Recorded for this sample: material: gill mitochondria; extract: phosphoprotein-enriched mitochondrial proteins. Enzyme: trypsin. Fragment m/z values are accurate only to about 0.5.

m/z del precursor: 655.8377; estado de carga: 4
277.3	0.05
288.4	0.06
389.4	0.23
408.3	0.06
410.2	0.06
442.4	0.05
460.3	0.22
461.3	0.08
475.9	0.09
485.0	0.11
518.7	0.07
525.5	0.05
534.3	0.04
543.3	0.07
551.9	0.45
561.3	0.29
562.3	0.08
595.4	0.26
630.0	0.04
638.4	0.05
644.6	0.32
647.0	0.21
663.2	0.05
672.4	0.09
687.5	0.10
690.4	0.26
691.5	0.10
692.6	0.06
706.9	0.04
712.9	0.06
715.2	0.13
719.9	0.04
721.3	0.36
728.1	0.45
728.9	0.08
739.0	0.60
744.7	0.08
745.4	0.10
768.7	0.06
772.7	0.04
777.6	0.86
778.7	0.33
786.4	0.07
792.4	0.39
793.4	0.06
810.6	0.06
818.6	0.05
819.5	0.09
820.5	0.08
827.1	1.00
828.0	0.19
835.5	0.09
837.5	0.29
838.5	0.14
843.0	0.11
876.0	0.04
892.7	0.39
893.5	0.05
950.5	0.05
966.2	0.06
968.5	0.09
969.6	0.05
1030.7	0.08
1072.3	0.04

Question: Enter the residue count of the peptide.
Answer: The peptide is 24 residues long.

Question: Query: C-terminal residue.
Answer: Arginine [R].

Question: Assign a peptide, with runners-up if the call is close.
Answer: VEANADDQIAKDLAVVMFETATLR - 99%

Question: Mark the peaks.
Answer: 288.4 is y(2) | 389.4 is y(3) | 460.3 is y(4) | 461.3 is y(4) M+1 | 485.0 is y(8)^2 or b(5) | 534.3 is y(9)^2 | 543.3 is y(5)-H2O | 561.3 is y(5) | 562.3 is y(5) M+1 | 672.4 is y(6)-H2O | 690.4 is y(6) | 691.5 is y(6) M+1 | 715.2 is b(7) | 728.1 is b(14)^2 | 777.6 is b(15)^2 | 819.5 is y(7)-H2O | 827.1 is b(16)^2 | 837.5 is y(7) | 838.5 is y(7) M+1 | 892.7 is b(17)^2 | 950.5 is y(8)-H2O | 966.2 is b(18)^2 | 968.5 is y(8) | 969.6 is y(8) M+1 | 1030.7 is b(19)^2

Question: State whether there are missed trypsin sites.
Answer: Cleavage was missed after K11, for a total of 1.